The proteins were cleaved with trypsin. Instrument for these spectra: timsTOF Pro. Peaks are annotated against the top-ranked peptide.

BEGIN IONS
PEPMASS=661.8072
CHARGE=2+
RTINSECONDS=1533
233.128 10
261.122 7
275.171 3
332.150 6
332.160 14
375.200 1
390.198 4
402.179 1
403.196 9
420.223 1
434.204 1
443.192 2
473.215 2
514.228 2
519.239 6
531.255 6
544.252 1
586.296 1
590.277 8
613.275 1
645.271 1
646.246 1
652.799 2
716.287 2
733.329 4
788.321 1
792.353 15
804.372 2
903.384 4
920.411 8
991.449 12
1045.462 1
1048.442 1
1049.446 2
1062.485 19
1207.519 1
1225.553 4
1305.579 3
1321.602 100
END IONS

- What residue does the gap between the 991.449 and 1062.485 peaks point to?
  gap=71.036; residue=alanine (A); residue mass=71.037

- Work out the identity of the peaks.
  y3+ +AGK (275.171), y4+ +D (390.198), y5+ +E (519.239), y6+ +A (590.277), y8+ +MA (792.353), y9+ +Q (920.411), y10+ +A (991.449), y11+ +A (1062.485), y12+ +Y (1225.553), y12++ (613.275), b2+ +PY (261.122), b3+ +A (332.160), b4+ +A (403.196), b5+ +Q (531.255), b7+ +MA (733.329), b8+ +A (804.372), b10+ +ED (1048.442), y9-NH3+ (903.384), y11-NH3+ (1045.462), b5-NH3+ (514.228), b6-NH3+ (645.271), a2+ (233.128), a4+ (375.200), p-H2O++ (652.799), AAQM internal (402.179), YAAQ internal (434.204), b10+ isotope (1049.446)

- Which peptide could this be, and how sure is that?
  PYAAQMAAEDAGK (prob. 0.99)

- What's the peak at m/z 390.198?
  That's y4+ at m/z 390.198, in other words the last 4 residues (DAGK), charge 1+.